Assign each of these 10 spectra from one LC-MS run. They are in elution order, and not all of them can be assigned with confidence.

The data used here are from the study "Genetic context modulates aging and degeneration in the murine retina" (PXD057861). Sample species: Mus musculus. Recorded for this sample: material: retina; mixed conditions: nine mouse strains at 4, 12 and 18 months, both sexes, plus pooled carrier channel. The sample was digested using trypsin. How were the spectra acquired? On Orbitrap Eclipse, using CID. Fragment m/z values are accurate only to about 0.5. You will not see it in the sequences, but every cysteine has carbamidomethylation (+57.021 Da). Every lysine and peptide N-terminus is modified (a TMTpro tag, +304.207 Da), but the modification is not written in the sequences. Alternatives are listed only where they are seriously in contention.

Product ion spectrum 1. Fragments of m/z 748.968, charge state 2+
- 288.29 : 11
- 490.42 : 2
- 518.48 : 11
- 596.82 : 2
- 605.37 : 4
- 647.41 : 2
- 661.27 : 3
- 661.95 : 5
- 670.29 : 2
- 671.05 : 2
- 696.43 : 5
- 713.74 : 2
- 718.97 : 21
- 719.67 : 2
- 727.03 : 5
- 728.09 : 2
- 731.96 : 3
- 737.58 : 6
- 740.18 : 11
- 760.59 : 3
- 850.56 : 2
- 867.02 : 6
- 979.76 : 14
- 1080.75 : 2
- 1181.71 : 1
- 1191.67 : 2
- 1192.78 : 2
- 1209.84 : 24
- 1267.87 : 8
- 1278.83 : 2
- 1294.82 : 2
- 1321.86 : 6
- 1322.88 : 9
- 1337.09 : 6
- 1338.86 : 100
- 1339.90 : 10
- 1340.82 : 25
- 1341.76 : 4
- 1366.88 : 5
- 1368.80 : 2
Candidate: KELETLR
Match probability: 50%
Runners-up: none found
Fragment ions: 288.29 [y2] | 518.48 [y4] | 760.59 [y6] | 737.58 [b1] | 979.76 [b3] | 1209.84 [b5] | 1322.88 [b6] | 1192.78 [b5-NH3] | 740.18 [precursor-H2O^2]

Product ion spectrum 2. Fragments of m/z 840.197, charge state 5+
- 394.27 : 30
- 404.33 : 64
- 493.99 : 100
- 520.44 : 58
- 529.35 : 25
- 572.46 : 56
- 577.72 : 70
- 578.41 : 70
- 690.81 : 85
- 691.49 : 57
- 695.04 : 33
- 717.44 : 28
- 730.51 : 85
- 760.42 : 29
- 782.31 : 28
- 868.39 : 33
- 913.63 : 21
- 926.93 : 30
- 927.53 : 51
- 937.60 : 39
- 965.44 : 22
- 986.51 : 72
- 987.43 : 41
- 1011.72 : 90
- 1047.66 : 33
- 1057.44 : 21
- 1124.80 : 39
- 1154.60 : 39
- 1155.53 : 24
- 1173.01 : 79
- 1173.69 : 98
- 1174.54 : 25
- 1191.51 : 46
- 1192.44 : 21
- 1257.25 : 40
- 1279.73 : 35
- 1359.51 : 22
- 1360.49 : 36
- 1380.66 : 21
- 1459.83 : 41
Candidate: VPAPESTASDEAPGAPAPPEPPESCAPEPAPEGPSQSER
Match probability: 90%
Runners-up: none found
Elemental formula: C172[13C]7H275N45[15N]2O67S | Cleavages seen: 12 of 38 | Protein's organism: Mus musculus
Fragment ions: 760.42 [y7] | 986.51 [y9] | 1057.44 [y10] | 1154.60 [y11] | 1380.66 [y13] | 1011.72 [y19^2] | 1124.80 [y21^2] | 1173.01 [y22^2] | 1257.25 [y24^2] | 404.33 [b1] | 572.46 [b3] | 1459.83 [b12] | 493.99 [y9^2 or b7^2] | 529.35 [y10^2 or b8^2] | 987.43 [y9 M+1] | 1155.53 [y11 M+1]

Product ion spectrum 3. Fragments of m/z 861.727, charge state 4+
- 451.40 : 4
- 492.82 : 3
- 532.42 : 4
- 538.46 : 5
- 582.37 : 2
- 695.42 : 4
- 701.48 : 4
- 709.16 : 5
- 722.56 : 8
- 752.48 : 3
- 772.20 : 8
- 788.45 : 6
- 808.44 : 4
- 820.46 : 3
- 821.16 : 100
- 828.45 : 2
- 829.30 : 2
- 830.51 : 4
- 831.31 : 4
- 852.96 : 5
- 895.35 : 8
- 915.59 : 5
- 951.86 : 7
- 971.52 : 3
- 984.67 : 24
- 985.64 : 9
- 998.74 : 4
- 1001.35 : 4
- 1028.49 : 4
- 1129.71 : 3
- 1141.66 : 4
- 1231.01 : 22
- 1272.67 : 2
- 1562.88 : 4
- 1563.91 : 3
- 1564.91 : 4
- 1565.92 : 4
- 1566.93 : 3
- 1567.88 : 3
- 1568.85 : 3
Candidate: QVPEGGSQVQEVLEDQKPVSYSK
Match probability: 99%
Runners-up: none found
Elemental formula: C133[13C]21H250N32[15N]6O49 | Cleavages seen: 11 of 22 | Protein's organism: Mus musculus
Fragment ions: 451.40 [y1] | 538.46 [y2] | 701.48 [y3] | 788.45 [y4] | 984.67 [y6] | 492.82 [y6^2] | 709.16 [y7^2] | 830.51 [y9^2] | 951.86 [y11^2] | 1001.35 [y12^2] | 1129.71 [y14^2] | 532.42 [b2] | 722.56 [b11^2] | 772.20 [b12^2] | 1231.01 [b17^2] | 821.16 [b17^3] | 985.64 [y6 M+1]

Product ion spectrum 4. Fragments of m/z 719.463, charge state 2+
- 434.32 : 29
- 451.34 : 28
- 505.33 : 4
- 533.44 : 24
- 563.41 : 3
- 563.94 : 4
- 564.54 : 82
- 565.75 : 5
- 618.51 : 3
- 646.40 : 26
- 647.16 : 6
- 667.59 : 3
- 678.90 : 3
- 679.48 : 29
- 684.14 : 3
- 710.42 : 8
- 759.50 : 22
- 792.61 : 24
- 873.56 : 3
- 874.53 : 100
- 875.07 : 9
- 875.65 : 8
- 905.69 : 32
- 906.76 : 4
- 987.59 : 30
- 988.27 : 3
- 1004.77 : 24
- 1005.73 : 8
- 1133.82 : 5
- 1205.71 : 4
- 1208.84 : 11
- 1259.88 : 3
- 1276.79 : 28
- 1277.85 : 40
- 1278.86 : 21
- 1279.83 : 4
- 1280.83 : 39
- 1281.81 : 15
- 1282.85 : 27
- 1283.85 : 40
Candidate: EVLLDIK
Match probability: 99%
Runners-up: none found
Elemental formula: C54[13C]14H118N10[15N]4O18 | Cleavages seen: 6 of 6
Fragment ions: 451.34 [y1] | 564.54 [y2] | 679.48 [y3] | 792.61 [y4] | 905.69 [y5] | 1004.77 [y6] | 434.32 [b1] | 533.44 [b2] | 646.40 [b3] | 759.50 [b4] | 874.53 [b5] | 987.59 [b6] | 505.33 [a2] | 618.51 [a3] | 710.42 [precursor-H2O^2] | 906.76 [y5 M+1] | 1005.73 [y6 M+1]

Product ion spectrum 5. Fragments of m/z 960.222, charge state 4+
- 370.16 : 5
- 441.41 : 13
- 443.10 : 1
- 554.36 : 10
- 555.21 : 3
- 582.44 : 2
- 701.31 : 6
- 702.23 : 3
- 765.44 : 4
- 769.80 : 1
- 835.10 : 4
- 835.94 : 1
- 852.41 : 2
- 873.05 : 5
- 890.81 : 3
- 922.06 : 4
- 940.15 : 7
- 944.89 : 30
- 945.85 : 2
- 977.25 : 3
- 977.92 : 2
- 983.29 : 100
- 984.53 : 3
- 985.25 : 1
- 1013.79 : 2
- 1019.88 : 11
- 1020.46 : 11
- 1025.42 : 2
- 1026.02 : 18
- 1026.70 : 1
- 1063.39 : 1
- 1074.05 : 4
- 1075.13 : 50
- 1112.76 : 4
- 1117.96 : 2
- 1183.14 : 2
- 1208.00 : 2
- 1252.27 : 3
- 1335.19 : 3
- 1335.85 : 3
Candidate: no peptide assigned

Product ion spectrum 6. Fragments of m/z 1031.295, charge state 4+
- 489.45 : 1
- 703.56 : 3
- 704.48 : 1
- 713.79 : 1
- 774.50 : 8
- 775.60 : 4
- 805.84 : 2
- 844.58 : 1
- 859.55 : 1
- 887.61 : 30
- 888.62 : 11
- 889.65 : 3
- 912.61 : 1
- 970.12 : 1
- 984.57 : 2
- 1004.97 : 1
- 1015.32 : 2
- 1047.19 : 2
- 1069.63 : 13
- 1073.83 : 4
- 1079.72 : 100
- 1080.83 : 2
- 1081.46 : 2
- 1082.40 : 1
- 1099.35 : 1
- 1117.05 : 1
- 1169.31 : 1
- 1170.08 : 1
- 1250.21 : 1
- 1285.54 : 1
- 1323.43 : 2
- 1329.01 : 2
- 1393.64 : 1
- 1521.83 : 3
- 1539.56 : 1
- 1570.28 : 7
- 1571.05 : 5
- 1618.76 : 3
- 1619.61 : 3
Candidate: AIVDALPPPCESACSLPTDVDKWFHQQK
Match probability: 90%
Runners-up: none found
Elemental formula: C166[13C]21H292N40[15N]6O53S2 | Cleavages seen: 5 of 27 | Protein's organism: Mus musculus
Fragment ions: 1570.28 [y21^2] | 1618.76 [y22^2] | 703.56 [b4] | 774.50 [b5] | 887.61 [b6] | 1081.46 [b8] | 704.48 [b4 M+1] | 775.60 [b5 M+1] | 888.62 [b6 M+1] | 1082.40 [b8 M+1]

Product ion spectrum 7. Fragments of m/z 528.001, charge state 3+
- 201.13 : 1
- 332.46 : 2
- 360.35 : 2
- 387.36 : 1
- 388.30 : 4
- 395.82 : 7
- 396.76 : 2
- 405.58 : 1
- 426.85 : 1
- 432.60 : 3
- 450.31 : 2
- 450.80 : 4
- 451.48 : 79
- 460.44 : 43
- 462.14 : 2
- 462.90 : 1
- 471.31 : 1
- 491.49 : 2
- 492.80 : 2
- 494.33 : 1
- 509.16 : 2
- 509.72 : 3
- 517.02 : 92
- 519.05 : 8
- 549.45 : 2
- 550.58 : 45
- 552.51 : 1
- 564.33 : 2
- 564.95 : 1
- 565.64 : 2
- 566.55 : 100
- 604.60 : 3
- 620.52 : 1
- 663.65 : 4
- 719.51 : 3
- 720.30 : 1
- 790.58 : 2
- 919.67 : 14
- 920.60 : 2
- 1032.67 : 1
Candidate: LMAVAELVK
Match probability: 99%
Runners-up: none found
Elemental formula: C60[13C]14H130N12[15N]4O18S | Cleavages seen: 7 of 8 | Protein's organism: Mus musculus
Fragment ions: 451.48 [y1] | 550.58 [y2] | 663.65 [y3] | 432.60 [y5^2] | 549.45 [b2] | 620.52 [b3] | 719.51 [b4] | 360.35 [b4^2] | 790.58 [b5] | 395.82 [b5^2] | 919.67 [b6] | 460.44 [b6^2] | 517.02 [b7^2] | 566.55 [b8^2] | 920.60 [b6 M+1]

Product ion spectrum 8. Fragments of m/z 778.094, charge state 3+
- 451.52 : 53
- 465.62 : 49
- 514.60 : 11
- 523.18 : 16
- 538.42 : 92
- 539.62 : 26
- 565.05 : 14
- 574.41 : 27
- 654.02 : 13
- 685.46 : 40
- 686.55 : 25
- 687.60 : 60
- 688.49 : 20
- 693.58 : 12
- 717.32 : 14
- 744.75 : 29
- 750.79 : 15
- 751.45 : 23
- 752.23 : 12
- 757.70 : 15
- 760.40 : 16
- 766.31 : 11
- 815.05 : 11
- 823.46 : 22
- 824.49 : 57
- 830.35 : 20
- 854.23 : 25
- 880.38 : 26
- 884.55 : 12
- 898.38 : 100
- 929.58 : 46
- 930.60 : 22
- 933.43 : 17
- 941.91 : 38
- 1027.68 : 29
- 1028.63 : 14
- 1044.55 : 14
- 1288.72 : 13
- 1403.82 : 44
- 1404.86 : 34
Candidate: IGVIGPWTCDPFFSK
Match probability: 99%
Runners-up: none found
Elemental formula: C98[13C]14H168N20[15N]4O27S | Cleavages seen: 10 of 14 | Protein's organism: Mus musculus
Fragment ions: 451.52 [y1] | 538.42 [y2] | 685.46 [y3] | 929.58 [y5] | 465.62 [y5^2] | 1044.55 [y6] | 823.46 [y11^2] | 880.38 [y12^2] | 574.41 [b3] | 687.60 [b4] | 1027.68 [b7] | 514.60 [b7^2] | 565.05 [b8^2] | 1288.72 [b9] | 1403.82 [b10] | 750.79 [b11^2] | 824.49 [b12^2] | 898.38 [b13^2] | 941.91 [b14^2] | 693.58 [b10-H2O^2] | 539.62 [y2 M+1] | 688.49 [b4 M+1] | 930.60 [y5 M+1] | 1028.63 [b7 M+1] | 1404.86 [b10 M+1]

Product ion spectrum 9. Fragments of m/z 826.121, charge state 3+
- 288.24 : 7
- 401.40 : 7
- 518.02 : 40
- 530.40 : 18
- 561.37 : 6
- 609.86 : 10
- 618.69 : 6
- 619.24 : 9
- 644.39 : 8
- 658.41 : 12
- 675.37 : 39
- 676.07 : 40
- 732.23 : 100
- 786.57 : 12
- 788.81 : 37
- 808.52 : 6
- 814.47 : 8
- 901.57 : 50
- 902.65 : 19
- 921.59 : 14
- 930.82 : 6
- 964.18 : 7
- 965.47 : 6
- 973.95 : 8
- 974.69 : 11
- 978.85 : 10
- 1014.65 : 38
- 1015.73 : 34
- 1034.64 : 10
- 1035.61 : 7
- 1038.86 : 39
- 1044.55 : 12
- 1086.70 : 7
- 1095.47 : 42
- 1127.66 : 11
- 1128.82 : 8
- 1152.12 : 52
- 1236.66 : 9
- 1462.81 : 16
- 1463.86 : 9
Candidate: ASSIEEISDLILDQQELLR
Match probability: 99%
Runners-up: none found
Elemental formula: C101[13C]7H183N25[15N]2O38 | Cleavages seen: 14 of 18 | Protein's organism: Mus musculus
Fragment ions: 288.24 [y2] | 401.40 [y3] | 530.40 [y4] | 658.41 [y5] | 786.57 [y6] | 901.57 [y7] | 1014.65 [y8] | 1127.66 [y9] | 964.18 [y16^2] | 921.59 [b6] | 1034.64 [b7] | 518.02 [b7^2] | 561.37 [b8^2] | 1236.66 [b9] | 619.24 [b9^2] | 675.37 [b10^2] | 1462.81 [b11] | 732.23 [b11^2] | 788.81 [b12^2] | 973.95 [b15^2] | 1038.86 [b16^2] | 1095.47 [b17^2] | 1152.12 [b18^2] | 609.86 [b9-H2O^2] | 902.65 [y7 M+1] | 1035.61 [b7 M+1] | 1128.82 [y9 M+1] | 1463.86 [b11 M+1]

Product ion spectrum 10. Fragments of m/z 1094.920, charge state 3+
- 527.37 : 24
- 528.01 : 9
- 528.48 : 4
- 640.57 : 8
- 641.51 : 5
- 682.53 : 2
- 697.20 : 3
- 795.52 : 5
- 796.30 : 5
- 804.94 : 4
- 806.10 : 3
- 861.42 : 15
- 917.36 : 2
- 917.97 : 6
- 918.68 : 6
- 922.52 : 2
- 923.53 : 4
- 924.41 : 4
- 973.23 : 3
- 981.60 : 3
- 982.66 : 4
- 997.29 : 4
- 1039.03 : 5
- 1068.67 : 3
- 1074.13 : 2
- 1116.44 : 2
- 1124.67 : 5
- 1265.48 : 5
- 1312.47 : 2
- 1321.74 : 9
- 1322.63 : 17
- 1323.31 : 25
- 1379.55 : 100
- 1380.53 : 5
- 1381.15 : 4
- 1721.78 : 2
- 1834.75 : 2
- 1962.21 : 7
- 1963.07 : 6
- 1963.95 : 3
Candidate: QEYVELGDQQLLLQPGDEVAIIPPISGG
Match probability: 60%
Runners-up: none found
Fragment ions: 527.37 [y6] | 640.57 [y7] | 923.53 [y10] | 1321.74 [y14] | 861.42 [b12^2] | 1962.21 [b14] | 981.60 [b14^2] | 1116.44 [b17^2] | 1322.63 [b21^2] | 1963.07 [b14 M+1]